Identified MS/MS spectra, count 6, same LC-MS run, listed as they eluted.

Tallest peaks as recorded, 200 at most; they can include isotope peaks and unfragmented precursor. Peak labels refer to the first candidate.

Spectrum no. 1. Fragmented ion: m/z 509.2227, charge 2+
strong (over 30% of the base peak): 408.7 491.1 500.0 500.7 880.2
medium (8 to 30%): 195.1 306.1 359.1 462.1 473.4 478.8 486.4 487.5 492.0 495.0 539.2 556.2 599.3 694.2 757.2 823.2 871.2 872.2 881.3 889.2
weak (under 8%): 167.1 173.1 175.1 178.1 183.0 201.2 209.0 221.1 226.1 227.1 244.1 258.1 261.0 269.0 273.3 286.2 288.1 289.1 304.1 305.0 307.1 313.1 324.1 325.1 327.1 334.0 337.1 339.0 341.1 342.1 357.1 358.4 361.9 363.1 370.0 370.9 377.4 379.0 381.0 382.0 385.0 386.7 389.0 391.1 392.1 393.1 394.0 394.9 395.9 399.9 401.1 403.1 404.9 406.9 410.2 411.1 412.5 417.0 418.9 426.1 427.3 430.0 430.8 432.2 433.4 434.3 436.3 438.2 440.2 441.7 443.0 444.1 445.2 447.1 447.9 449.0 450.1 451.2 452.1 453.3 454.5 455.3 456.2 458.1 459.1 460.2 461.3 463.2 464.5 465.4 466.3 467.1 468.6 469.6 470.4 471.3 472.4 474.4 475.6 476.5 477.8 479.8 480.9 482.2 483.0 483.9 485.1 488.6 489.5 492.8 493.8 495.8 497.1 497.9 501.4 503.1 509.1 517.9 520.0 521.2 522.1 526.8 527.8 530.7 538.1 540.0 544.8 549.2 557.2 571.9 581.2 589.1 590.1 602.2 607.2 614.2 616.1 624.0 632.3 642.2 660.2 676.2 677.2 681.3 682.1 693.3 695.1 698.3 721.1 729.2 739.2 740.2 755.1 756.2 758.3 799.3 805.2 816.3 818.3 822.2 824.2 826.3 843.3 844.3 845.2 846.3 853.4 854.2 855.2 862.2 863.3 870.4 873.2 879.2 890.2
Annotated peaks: 195.1 = b2 | 261.0 = y2 | 306.1 = b3-H2O | 324.1 = b3 | 462.1 = y3-NH3 | 463.2 = y3-NH3+i | 500.0 = precursor-H2O^2 | 539.2 = b5 | 540.0 = b5+i | 607.2 = y4 | 694.2 = y5 | 695.1 = y5+i | 740.2 = b6-NH3 | 757.2 = b6 | 758.3 = b6+i | 805.2 = y6-H2O | 823.2 = y6 | 824.2 = y6+i | 871.2 = b7 | 880.2 = y7 | 881.3 = y7+i
Candidate peptides:
* HGESQW[Dioxidation]NK (0.90)
Source protein: 2,3-bisphosphoglycerate-dependent phosphoglycerate mutase (gpmA, P62709) | Position in protein: 11-18

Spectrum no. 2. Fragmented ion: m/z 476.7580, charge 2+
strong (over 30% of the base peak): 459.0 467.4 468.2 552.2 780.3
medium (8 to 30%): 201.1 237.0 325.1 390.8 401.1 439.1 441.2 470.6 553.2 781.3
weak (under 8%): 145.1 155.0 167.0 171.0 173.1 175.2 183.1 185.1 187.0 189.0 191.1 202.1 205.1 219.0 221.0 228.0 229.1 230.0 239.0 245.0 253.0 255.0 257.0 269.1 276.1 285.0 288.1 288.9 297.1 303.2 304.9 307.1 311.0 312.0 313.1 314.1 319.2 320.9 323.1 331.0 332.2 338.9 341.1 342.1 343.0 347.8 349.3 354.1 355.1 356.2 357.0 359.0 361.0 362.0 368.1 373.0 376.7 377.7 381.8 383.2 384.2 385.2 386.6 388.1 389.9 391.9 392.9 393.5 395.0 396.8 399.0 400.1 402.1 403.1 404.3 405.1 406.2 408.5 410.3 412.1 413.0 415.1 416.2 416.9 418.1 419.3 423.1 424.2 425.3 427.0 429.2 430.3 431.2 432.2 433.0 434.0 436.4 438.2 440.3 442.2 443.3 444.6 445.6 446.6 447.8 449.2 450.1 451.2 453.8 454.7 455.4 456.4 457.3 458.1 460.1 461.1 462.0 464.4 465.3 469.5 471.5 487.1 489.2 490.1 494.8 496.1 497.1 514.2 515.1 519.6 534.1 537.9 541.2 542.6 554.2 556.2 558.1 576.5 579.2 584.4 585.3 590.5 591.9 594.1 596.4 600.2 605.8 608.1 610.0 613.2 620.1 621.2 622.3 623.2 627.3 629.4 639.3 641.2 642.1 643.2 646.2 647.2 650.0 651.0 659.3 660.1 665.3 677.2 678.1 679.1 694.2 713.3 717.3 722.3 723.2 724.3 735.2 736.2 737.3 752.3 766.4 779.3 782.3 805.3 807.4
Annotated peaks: 173.1 = b2 | 175.2 = y1 | 276.1 = y2 | 383.2 = b4-H2O | 384.2 = b4-H2O+i | 390.8 = y6^2 | 401.1 = b4 | 402.1 = b4+i | 439.1 = y3 | 440.3 = y3+i | 441.2 = y7^2 | 467.4 = precursor-H2O^2 | 496.1 = b5-H2O | 497.1 = b5-H2O+i | 514.2 = b5 | 515.1 = b5+i | 552.2 = y4 | 553.2 = y4+i | 665.3 = y5 | 677.2 = b6 | 678.1 = b6+i | 780.3 = y6 | 781.3 = y6+i
Candidate peptides:
* ATN[Deamidated]LLYTR (0.99)
Source protein: DNA protection during starvation protein (dps, P0ABT3) | Position in protein: 11-18

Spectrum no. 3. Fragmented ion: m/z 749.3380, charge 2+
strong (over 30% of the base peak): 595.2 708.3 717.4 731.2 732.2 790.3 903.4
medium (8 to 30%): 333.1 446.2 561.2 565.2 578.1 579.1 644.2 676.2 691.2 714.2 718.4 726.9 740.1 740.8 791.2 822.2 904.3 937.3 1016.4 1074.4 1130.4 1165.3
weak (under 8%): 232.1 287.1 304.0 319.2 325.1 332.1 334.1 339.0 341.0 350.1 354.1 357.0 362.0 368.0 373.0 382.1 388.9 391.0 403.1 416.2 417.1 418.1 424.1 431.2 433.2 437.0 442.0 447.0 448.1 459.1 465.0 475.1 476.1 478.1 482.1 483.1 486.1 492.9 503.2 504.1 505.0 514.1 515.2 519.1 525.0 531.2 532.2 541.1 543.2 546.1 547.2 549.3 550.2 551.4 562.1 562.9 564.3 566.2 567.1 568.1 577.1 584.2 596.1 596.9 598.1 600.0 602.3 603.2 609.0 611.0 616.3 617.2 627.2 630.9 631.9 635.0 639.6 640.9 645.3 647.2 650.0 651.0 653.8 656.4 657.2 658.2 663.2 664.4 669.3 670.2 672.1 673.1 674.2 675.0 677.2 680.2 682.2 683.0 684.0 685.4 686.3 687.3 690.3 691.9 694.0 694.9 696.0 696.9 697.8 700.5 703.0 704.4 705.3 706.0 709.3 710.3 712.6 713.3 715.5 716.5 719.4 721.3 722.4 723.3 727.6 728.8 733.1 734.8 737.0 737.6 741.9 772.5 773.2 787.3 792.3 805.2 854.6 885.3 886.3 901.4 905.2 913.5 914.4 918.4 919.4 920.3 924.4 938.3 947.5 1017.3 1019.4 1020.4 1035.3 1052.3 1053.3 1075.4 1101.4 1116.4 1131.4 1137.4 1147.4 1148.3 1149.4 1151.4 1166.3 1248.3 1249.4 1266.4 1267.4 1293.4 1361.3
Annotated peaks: 232.1 = y2 | 333.1 = y3 | 368.0 = b3 | 446.2 = y4 | 447.0 = y4+i | 465.0 = b4-NH3 | 482.1 = b4 | 483.1 = b4+i | 543.2 = y5-H2O | 561.2 = y5 | 562.1 = y5+i | 567.1 = a5 | 577.1 = b5-H2O | 578.1 = b5-NH3 | 595.2 = b5 | 596.1 = b5+i | 658.2 = y6-H2O | 676.2 = y6 | 677.2 = y6+i | 690.3 = b6-H2O | 691.2 = b6-NH3 | 708.3 = b6 | 709.3 = b6+i | 740.1 = precursor-H2O^2 | 773.2 = y7-NH3 | 790.3 = y7 | 791.2 = y7+i | 805.2 = b7-NH3 | 822.2 = b7 | 886.3 = y8-NH3 | 903.4 = y8 | 904.3 = y8+i | 937.3 = b8 | 938.3 = b8+i | 1016.4 = y9 | 1017.3 = y9+i | 1035.3 = b9-NH3 | 1052.3 = b9 | 1053.3 = b9+i | 1130.4 = y10 | 1131.4 = y10+i | 1147.4 = b10-H2O | 1148.3 = b10-NH3 | 1149.4 = b10-NH3+i | 1165.3 = b10 | 1166.3 = b10+i | 1266.4 = b11 | 1267.4 = b11+i
Candidate peptides:
* M[Oxidation]GM[Dioxidation]NIINDDITGR (0.90)
Source protein: Protein/nucleic acid deglycase HchA (hchA, Q8XB78) | Position in protein: 238-250

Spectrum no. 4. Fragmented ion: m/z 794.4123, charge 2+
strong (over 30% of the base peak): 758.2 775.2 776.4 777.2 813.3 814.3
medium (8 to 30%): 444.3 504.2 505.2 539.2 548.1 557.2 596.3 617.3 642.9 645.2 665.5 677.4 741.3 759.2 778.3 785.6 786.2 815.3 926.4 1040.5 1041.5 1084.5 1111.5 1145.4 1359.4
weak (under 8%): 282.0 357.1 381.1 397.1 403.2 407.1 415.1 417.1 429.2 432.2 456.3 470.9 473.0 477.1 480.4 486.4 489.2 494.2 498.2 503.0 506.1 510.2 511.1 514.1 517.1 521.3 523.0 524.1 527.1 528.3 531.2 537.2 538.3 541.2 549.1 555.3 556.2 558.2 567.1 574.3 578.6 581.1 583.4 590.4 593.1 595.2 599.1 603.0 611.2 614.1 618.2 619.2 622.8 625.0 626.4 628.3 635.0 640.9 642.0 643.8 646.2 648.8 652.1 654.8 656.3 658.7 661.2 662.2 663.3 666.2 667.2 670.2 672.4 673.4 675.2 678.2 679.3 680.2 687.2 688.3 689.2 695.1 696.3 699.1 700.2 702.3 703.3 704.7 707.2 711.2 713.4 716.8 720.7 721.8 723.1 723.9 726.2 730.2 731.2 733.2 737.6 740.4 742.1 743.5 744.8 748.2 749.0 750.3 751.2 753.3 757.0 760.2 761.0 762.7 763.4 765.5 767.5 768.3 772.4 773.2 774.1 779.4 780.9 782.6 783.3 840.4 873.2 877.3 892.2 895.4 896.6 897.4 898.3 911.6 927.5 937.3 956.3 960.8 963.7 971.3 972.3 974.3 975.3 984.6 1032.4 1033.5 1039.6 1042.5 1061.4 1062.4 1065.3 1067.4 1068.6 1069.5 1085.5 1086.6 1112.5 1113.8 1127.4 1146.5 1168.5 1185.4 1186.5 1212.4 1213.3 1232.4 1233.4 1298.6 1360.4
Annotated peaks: 403.2 = y3 | 477.1 = b4 | 504.2 = y4 | 505.2 = y4+i | 548.1 = b5 | 617.3 = y5 | 618.2 = y5+i | 645.2 = b6-NH3 | 646.2 = b6-NH3+i | 662.2 = b6 | 677.4 = y12^2 | 758.2 = b7-NH3 | 775.2 = b7 | 785.6 = precursor-H2O^2 | 813.3 = y7 | 814.3 = y7+i | 926.4 = y8 | 927.5 = y8+i | 1040.5 = y9 | 1041.5 = y9+i | 1067.4 = b10-NH3 | 1068.6 = b10-NH3+i | 1084.5 = b10 | 1085.5 = b10+i | 1111.5 = y10 | 1112.5 = y10+i | 1168.5 = b11-NH3 | 1298.6 = b12
Candidate peptides:
* M[Dioxidation]ANQANIPVITLDR (0.85)
Source protein: Ribose import binding protein RbsB (rbsB, P02925) | Position in protein: 102-115

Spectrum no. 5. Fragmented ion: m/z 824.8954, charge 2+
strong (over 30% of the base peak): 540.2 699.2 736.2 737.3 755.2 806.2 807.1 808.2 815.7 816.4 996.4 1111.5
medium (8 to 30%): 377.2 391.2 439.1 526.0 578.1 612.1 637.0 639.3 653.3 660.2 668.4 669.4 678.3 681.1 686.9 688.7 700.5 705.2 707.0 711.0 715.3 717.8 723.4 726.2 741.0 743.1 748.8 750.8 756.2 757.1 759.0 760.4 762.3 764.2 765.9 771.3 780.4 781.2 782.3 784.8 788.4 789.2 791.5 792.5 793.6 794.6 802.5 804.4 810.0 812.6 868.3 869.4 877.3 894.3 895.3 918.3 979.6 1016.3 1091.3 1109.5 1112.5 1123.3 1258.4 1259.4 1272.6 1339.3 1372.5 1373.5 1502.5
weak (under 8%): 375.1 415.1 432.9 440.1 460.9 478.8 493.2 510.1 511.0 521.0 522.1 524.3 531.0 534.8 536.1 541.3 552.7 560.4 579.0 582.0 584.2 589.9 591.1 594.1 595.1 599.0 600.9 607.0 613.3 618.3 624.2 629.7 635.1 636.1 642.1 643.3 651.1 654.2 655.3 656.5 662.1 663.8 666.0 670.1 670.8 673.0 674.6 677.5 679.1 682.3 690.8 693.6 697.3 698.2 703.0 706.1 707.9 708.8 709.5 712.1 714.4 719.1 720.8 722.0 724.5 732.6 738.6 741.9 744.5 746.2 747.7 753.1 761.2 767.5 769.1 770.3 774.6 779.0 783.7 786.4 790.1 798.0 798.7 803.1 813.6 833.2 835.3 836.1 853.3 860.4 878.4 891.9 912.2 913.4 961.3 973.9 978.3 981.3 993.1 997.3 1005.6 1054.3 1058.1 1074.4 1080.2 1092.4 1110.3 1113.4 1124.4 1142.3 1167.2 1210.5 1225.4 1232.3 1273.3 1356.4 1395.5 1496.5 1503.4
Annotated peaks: 377.2 = y3 | 391.2 = b3 | 510.1 = a4 | 522.1 = y4-H2O | 540.2 = y4 | 541.3 = y4+i | 635.1 = b5-H2O | 653.3 = b5 | 654.2 = b5+i | 686.9 = y11^2 | 755.2 = y6 | 756.2 = y6+i | 764.2 = b6-NH3 | 781.2 = b6 | 782.3 = b6+i | 815.7 = precursor-H2O^2 | 868.3 = y7 | 869.4 = y7+i | 877.3 = b7-NH3 | 878.4 = b7-NH3+i | 894.3 = b7 | 895.3 = b7+i | 981.3 = b8 | 996.4 = y8 | 997.3 = y8+i | 1091.3 = b9-H2O | 1109.5 = b9 | 1110.3 = b9+i | 1111.5 = y9 | 1112.5 = y9+i | 1258.4 = y10 | 1259.4 = y10+i | 1272.6 = b10 | 1372.5 = y11 | 1502.5 = b12 | 1503.4 = b12+i
Candidate peptides:
* YLNFN[Deamidated]QLSQYTEK (0.98)
Source protein: Aconitate hydratase B (acnB, P36683) | Position in protein: 843-855

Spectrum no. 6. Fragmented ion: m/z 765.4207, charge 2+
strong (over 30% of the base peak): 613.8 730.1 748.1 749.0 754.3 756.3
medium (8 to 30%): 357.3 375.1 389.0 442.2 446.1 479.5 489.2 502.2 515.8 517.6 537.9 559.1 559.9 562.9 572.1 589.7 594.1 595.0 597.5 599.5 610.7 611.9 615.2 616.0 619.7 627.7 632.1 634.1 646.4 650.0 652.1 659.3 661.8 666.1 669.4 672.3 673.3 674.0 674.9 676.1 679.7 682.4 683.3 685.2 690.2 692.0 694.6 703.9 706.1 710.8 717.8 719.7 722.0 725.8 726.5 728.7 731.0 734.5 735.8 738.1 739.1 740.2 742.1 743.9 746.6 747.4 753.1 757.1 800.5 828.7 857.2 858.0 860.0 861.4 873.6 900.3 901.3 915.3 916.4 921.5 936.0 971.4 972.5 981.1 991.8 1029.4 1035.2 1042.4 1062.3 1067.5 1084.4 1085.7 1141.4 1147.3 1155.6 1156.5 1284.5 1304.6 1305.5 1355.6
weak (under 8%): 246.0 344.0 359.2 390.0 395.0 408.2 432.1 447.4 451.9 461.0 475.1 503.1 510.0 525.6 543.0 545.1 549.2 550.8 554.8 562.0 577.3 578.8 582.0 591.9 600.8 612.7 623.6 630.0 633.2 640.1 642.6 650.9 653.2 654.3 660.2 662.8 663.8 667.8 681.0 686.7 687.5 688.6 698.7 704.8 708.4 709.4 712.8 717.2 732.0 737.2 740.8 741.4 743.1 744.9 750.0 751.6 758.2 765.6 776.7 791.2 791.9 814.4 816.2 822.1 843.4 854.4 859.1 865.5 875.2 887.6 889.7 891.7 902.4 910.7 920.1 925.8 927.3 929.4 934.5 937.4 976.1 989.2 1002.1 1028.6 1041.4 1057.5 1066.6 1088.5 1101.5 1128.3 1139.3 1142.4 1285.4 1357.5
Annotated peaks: 246.0 = y2 | 375.1 = y3 | 389.0 = b3 | 446.1 = y4 | 502.2 = b4 | 503.1 = b4+i | 559.1 = y5 | 615.2 = b5 | 616.0 = b5+i | 654.3 = y6-H2O | 672.3 = y6 | 730.1 = b6 | 731.0 = b6+i | 756.3 = precursor-H2O^2 | 915.3 = y8 | 971.4 = b8 | 972.5 = b8+i | 1084.4 = b9 | 1141.4 = y10 | 1142.4 = y10+i | 1155.6 = b10 | 1284.5 = b11 | 1285.4 = b11+i | 1304.6 = y11 | 1305.5 = y11+i | 1355.6 = b12
Candidate peptides:
* [Delta:H(2)C(2)]-AQYLIDQLLAEAR (0.90)
Source protein: Pyruvate dehydrogenase E1 component (aceE, P0AFG9) | Position in protein: 33-45

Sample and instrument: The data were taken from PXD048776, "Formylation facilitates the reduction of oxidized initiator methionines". Taxon: Escherichia coli. Sample conditions: method: C18 nanoLC, Orbitrap Fusion Lumos, positive mode, DDA CID. Digestion was done with trypsin. Fragmentation technique: CID. MS2 resolution: low (0.5 m/z tolerance).